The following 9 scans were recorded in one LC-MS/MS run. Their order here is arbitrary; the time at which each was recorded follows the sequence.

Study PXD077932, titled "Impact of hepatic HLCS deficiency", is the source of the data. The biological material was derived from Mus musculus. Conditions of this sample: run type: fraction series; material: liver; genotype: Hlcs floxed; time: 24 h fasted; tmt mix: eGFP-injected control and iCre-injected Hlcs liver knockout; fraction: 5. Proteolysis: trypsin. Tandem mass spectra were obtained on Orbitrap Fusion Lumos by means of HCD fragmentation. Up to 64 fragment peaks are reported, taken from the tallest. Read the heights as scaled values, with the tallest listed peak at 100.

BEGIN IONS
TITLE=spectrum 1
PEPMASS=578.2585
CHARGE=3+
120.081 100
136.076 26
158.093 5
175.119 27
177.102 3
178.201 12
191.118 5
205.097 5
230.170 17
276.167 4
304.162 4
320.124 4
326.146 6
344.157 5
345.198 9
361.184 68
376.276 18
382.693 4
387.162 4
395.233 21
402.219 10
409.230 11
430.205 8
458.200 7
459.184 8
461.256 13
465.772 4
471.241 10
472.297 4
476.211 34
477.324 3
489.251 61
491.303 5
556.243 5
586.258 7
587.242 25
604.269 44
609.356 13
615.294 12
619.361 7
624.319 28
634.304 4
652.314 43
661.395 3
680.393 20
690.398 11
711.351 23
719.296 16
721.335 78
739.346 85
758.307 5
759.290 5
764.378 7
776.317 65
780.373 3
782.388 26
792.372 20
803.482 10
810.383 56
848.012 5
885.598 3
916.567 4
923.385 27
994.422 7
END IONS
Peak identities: 175.119 is y1; 304.162 is y2; 361.184 is y3; 476.211 is y4; 604.269 is y5; 719.296 is y6; 776.317 is y7; 923.385 is y8; 994.422 is y9; 345.198 is b1; 402.219 is b2; 489.251 is b3; 652.314 is b4; 739.346 is b5; 810.383 is b6; 158.093 is y1-17; 344.157 is y3-17; 458.200 is y4-18; 459.184 is y4-17; 586.258 is y5-18; 587.242 is y5-17; 758.307 is y7-18; 759.290 is y7-17; 471.241 is b3-18; 634.304 is b4-18; 721.335 is b5-18; 792.372 is b6-18; 461.256 is a3; 624.319 is a4; 711.351 is a5; 782.388 is a6; 177.102 is FG-28 internal; 205.097 is FG internal; 320.124 is FGD internal; 120.081 is immonium F; 136.076 is immonium Y; 230.170 is intact tag
Leading candidate: (tmt)-DGSYSAFGDQN(deam)GER
Confidence: firm
Other possibilities: none
Eluted at 41.2 min

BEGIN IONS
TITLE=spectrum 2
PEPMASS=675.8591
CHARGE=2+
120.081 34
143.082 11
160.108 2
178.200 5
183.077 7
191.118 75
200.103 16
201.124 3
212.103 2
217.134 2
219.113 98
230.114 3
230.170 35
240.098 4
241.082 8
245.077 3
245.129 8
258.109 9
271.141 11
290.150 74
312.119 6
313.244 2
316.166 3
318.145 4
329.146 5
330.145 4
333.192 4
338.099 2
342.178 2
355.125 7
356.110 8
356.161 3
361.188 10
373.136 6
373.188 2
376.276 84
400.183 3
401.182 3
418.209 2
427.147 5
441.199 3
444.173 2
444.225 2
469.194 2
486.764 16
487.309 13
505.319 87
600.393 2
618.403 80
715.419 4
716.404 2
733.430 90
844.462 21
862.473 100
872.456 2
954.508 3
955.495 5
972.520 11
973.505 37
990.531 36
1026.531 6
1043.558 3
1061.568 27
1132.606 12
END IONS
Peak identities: 376.276 is y1; 505.319 is y2; 618.403 is y3; 733.430 is y4; 862.473 is y5; 990.531 is y6; 1061.568 is y7; 1132.606 is y8; 219.113 is b2; 290.150 is b3; 361.188 is b4; 487.309 is y2-18; 600.393 is y3-18; 715.419 is y4-18; 716.404 is y4-17; 844.462 is y5-18; 972.520 is y6-18; 973.505 is y6-17; 486.764 is y6-18(2+); 1043.558 is y7-18; 191.118 is a2; 333.192 is a4; 143.082 is AA internal; 200.103 is AQ internal; 230.114 is QE-28 internal; 240.098 is QE-18 internal; 245.077 is ED internal; 258.109 is QE internal; 271.141 is AAQ internal; 329.146 is AQE internal; 355.125 is QED-18 internal; 373.136 is QED internal; 400.183 is AAQE internal; 418.209 is FAAQ internal; 444.173 is AQED internal; 120.081 is immonium F; 230.170 is intact tag
Leading candidate: AFAAQEDLEK(tmt)
Confidence: firm
Other possibilities: none
Eluted at 42.6 min

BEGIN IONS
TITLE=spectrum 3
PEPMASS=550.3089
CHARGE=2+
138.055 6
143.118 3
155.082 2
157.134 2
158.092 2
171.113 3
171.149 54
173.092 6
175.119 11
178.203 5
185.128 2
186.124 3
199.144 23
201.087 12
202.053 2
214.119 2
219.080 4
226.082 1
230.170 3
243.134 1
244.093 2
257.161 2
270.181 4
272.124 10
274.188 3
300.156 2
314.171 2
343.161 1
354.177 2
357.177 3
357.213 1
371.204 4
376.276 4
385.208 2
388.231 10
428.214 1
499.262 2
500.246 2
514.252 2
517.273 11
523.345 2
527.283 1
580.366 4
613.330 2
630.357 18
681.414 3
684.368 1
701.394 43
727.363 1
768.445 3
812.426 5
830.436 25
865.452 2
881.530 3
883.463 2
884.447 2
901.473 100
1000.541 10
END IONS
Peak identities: 175.119 is y1; 274.188 is y2; 388.231 is y3; 517.273 is y4; 630.357 is y5; 701.394 is y6; 830.436 is y7; 901.473 is y8; 1000.541 is y9; 199.144 is b2; 270.181 is b3; 158.092 is y1-17; 257.161 is y2-17; 371.204 is y3-17; 499.262 is y4-18; 500.246 is y4-17; 613.330 is y5-17; 684.368 is y6-17; 812.426 is y7-18; 883.463 is y8-18; 884.447 is y8-17; 171.149 is a2; 143.118 is VA-28 internal; 157.134 is AL-28 internal; 171.113 is VA internal; 173.092 is AE-28 internal; 185.128 is AL internal; 186.124 is NV-28 internal; 201.087 is AE internal; 214.119 is NV internal; 226.082 is EN-18 internal; 243.134 is LE internal; 244.093 is EN internal; 272.124 is AEA internal; 300.156 is VAE internal; 314.171 is EAL internal; 343.161 is ENV internal; 357.177 is LEN internal; 385.208 is AEAL internal; 428.214 is ALEN internal
Leading candidate: VVAEALENVR
Confidence: firm
Other possibilities: none
Eluted at 36.9 min

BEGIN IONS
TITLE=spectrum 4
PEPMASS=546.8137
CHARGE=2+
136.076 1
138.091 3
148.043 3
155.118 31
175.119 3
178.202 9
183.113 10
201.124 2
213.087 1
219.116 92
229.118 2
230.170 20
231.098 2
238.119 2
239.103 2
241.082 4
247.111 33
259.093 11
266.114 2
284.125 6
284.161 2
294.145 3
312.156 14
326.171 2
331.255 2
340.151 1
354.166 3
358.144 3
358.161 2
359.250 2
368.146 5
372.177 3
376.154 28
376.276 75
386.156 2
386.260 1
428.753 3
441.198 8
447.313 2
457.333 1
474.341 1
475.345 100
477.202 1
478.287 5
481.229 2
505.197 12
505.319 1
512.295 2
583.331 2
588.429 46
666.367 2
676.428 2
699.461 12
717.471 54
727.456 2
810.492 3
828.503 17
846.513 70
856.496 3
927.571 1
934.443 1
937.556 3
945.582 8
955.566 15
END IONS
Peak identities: 376.276 is y1; 475.345 is y2; 588.429 is y3; 717.471 is y4; 846.513 is y5; 945.582 is y6; 247.111 is b2; 376.154 is b3; 505.197 is b4; 359.250 is y1-17; 457.333 is y2-18; 699.461 is y4-18; 828.503 is y5-18; 927.571 is y6-18; 183.113 is b2-64; 312.156 is b3-64; 358.144 is b3-18; 441.198 is b4-64; 219.116 is a2; 477.202 is a4; 201.124 is VE-28 internal; 229.118 is VE internal; 231.098 is EE-28 internal; 241.082 is EE-18 internal; 259.093 is EE internal; 340.151 is VEE-18 internal; 354.166 is EEI-18 internal; 358.161 is VEE internal; 372.177 is EEI internal; 230.170 is intact tag
Leading candidate: M(ox)VEEIVK(tmt)
Confidence: firm
Other possibilities: none
Eluted at 32.8 min

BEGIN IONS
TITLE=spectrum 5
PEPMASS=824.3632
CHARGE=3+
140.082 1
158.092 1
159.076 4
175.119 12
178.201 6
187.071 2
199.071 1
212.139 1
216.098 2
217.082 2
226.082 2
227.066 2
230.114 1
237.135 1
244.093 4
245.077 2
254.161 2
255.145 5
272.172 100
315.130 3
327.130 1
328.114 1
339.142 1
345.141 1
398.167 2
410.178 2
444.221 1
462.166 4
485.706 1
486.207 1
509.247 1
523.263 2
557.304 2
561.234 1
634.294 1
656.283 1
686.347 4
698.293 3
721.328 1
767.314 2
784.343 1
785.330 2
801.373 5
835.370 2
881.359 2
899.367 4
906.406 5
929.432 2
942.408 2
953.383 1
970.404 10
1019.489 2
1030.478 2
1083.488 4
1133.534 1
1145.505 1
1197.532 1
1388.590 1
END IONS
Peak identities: 175.119 is y1; 272.172 is y2; 444.221 is y4; 557.304 is y5; 686.347 is y6; 801.373 is y7; 929.432 is y8; 1030.478 is y9; 1145.505 is y10; 1388.590 is y12; 187.071 is b2; 315.130 is b3; 462.166 is b4; 561.234 is b5; 698.293 is b6; 785.330 is b7; 899.367 is b8; 970.404 is b9; 485.706 is b9(2+); 1083.488 is b10; 1197.532 is b11; 158.092 is y1-17; 254.161 is y2-18; 255.145 is y2-17; 784.343 is y7-17; 835.370 is y15-17(2+); 398.167 is b4-64; 634.294 is b6-64; 721.328 is b7-64; 767.314 is b7-18; 881.359 is b8-18; 906.406 is b9-64; 953.383 is b9-17; 1019.489 is b10-64; 1133.534 is b11-64; 159.076 is a2; 942.408 is a9; 199.071 is DT-18 internal; 216.098 is NE-28 internal; 217.082 is DT internal; 226.082 is NE-18 internal; 227.066 is ED-18 internal; 230.114 is TQ internal; 237.135 is VH internal; 244.093 is NE internal; 245.077 is ED internal; 327.130 is DTQ-18 internal; 339.142 is HSN internal; 345.141 is DTQ internal; 410.178 is HSNA internal; 486.207 is b9(2+)+i
Leading candidate: DAQM(ox)VHSNALNEDTQDELGDPR
Confidence: firm
Other possibilities: none
Eluted at 37.6 min

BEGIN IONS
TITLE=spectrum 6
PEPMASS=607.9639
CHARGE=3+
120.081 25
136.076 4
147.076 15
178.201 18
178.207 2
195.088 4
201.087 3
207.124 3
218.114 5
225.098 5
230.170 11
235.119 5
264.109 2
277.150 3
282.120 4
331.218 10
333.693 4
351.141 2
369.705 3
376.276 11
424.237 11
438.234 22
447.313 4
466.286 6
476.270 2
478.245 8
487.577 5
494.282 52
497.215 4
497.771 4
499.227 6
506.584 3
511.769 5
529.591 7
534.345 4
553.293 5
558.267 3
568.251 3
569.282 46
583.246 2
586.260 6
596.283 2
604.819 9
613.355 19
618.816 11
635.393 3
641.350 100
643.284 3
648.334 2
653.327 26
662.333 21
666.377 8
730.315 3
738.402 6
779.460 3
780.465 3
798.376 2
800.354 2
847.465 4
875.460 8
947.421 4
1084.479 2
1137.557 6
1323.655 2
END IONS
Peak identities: 147.076 is y1; 218.114 is y2; 499.227 is y5; 586.260 is y6; 800.354 is y8; 947.421 is y9; 1084.479 is y10; 331.218 is b1; 494.282 is b2; 641.350 is b3; 738.402 is b4; 875.460 is b5; 438.234 is b5(2+); 511.769 is b6(2+); 1137.557 is b7; 569.282 is b7(2+); 618.816 is b8(2+); 1323.655 is b9; 662.333 is b9(2+); 201.087 is y2-17; 568.251 is y6-18; 476.270 is b2-18; 653.327 is b9-18(2+); 466.286 is a2; 613.355 is a3; 847.465 is a5; 195.088 is HG internal; 207.124 is PH-28 internal; 225.098 is SH internal; 235.119 is PH internal; 264.109 is SHG-18 internal; 282.120 is SHG internal; 497.215 is PHFD internal; 596.283 is PHFDV internal; 120.081 is immonium F; 136.076 is immonium Y; 230.170 is intact tag
Leading candidate: (tmt)-TYFPHFDVSHGSAQ
Confidence: firm
Other possibilities: none
Eluted at 56.8 min

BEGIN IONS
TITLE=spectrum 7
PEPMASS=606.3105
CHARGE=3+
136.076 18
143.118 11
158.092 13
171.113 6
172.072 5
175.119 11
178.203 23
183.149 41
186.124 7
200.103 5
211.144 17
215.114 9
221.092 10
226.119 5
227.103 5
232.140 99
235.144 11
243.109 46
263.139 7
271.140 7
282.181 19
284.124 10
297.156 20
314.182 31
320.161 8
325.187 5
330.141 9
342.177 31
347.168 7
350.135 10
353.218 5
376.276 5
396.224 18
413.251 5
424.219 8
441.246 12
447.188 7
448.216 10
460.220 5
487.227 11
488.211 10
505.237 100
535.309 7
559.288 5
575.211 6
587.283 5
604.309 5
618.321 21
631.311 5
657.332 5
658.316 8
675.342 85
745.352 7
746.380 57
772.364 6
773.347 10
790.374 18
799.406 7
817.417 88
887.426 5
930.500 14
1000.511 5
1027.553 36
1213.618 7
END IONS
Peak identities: 175.119 is y1; 232.140 is y2; 347.168 is y3; 448.216 is y4; 505.237 is y5; 618.321 is y6; 675.342 is y7; 746.380 is y8; 817.417 is y9; 930.500 is y10; 1027.553 is y11; 1213.618 is y13; 243.109 is b3; 342.177 is b4; 441.246 is b5; 604.309 is b6; 790.374 is b8; 887.426 is b9; 1000.511 is b10; 158.092 is y1-17; 330.141 is y3-17; 487.227 is y5-18; 488.211 is y5-17; 657.332 is y7-18; 658.316 is y7-17; 799.406 is y9-18; 424.219 is b5-17; 587.283 is b6-17; 772.364 is b8-18; 773.347 is b8-17; 215.114 is a3; 314.182 is a4; 413.251 is a5; 143.118 is GL-28 internal; 171.113 is GL internal; 172.072 is GN internal; 183.149 is PI-28 internal; 200.103 is AAG internal; 211.144 is PI internal; 221.092 is YG internal; 227.103 is EP internal; 235.144 is VY-28 internal; 263.139 is VY internal; 271.140 is GNV internal; 282.181 is PIA internal; 284.124 is GEP internal; 320.161 is VYG internal; 350.135 is YGE internal; 353.218 is PIAA internal; 447.188 is YGEP internal; 136.076 is immonium Y
Leading candidate: AGNVVYGEPIAAGLGTDGR
Confidence: firm
Other possibilities: none
Eluted at 54.2 min

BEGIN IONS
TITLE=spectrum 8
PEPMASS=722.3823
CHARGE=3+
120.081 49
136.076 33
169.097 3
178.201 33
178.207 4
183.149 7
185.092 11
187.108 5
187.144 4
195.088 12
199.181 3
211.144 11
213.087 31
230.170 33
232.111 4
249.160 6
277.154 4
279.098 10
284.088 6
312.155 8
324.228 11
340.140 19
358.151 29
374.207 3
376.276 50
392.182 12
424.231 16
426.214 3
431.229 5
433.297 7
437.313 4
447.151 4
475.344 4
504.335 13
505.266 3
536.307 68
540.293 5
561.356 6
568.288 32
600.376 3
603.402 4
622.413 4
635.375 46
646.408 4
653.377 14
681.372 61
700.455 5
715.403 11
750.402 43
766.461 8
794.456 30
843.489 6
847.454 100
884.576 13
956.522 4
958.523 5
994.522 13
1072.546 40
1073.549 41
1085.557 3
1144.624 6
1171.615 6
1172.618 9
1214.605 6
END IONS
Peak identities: 376.276 is y1; 536.307 is y2; 635.375 is y3; 750.402 is y4; 847.454 is y5; 424.231 is y5(2+); 994.522 is y6; 195.088 is b2; 358.151 is b3; 568.288 is b5; 681.372 is b6; 794.456 is b7; 1072.546 is b9; 1171.615 is b10; 340.140 is b3-18; 540.293 is a5; 653.377 is a6; 766.461 is a7; 183.149 is PL-28 internal; 185.092 is PD-28 internal; 211.144 is PL internal; 213.087 is PD internal; 249.160 is LY-28 internal; 277.154 is LY internal; 279.098 is YD internal; 312.155 is PDV internal; 324.228 is PLI internal; 374.207 is YPL internal; 392.182 is LYD internal; 431.229 is GYPL internal; 437.313 is PLIL internal; 505.266 is ILYD internal; 600.376 is PLILY internal; 715.403 is PLILYD internal; 120.081 is immonium F; 136.076 is immonium Y; 230.170 is intact tag; 1073.549 is b9+i
Leading candidate: HGYPLILYDVFPDVC(cam)K(tmt)
Confidence: firm
Other possibilities: none
Eluted at 71.9 min

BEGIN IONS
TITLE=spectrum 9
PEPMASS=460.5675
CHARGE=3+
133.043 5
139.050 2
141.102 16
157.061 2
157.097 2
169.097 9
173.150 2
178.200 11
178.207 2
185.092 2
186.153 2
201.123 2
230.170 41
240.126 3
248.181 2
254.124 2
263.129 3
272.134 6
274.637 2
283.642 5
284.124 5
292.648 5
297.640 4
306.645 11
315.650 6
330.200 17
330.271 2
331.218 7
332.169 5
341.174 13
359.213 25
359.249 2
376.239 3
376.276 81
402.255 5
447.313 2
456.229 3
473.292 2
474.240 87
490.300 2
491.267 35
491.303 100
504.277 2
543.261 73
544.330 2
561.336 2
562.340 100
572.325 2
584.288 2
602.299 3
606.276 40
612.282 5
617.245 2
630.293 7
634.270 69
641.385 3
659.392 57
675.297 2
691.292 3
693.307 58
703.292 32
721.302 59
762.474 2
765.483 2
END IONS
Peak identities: 376.276 is y1; 491.303 is y2; 562.340 is y3; 659.392 is y4; 330.200 is y4(2+); 359.213 is b1; 474.240 is b2; 634.270 is b3; 721.302 is b4; 359.249 is y1-17; 473.292 is y2-18; 544.330 is y3-18; 641.385 is y4-18; 456.229 is b2-18; 703.292 is b4-18; 331.218 is a1; 606.276 is a3; 693.307 is a4; 141.102 is PA-28 internal; 157.097 is SP-28 internal; 169.097 is PA internal; 185.092 is SP internal; 284.124 is PAD internal; 133.043 is immonium C(cam); 230.170 is intact tag
Leading candidate: (tmt)-EDC(cam)SPADK(tmt)
Confidence: firm
Other possibilities: none
Eluted at 25.0 min